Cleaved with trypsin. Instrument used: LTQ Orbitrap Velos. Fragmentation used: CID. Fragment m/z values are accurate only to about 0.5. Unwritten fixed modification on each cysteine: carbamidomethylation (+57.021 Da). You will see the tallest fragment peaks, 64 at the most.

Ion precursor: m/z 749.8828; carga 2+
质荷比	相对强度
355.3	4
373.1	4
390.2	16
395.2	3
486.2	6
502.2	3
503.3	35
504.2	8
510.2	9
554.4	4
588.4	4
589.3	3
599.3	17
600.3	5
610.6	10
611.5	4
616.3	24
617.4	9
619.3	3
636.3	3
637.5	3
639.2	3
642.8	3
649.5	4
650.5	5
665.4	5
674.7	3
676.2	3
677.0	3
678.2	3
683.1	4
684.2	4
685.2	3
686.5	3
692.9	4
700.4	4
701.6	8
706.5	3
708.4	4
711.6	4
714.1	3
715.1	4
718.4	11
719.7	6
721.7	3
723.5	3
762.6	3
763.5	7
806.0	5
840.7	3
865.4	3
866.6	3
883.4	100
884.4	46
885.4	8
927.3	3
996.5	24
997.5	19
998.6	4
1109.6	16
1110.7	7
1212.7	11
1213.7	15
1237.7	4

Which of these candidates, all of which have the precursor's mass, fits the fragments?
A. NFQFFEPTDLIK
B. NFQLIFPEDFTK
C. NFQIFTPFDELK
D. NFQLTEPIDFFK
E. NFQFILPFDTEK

Pick B, NFQLIFPEDFTK. b and y ion matches: 9 for A, 13 for B, 10 for C, 7 for D and 8 for E.

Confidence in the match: 99%
Explained peaks:
b3-NH3+ 373.1
b3+ 390.2
y3+ 395.2
b4-NH3+ 486.2
b4+ 503.3
b4+ 13C 504.2
y4+ 510.2
a5+ 588.4
b5-NH3+ 599.3
b5-NH3+ 13C 600.3
y10-H2O++ 610.6
b5+ 616.3
b5+ 13C 617.4
y10++ 619.3
y5+ 639.2
y11++ 692.9
y6-H2O+ 718.4
b6+ 763.5
y7-H2O+ 865.4
y7+ 883.4
y7+ 13C 884.4
y8+ 996.5
y8+ 13C 997.5
y9+ 1109.6
y9+ 13C 1110.7
y10+ 1237.7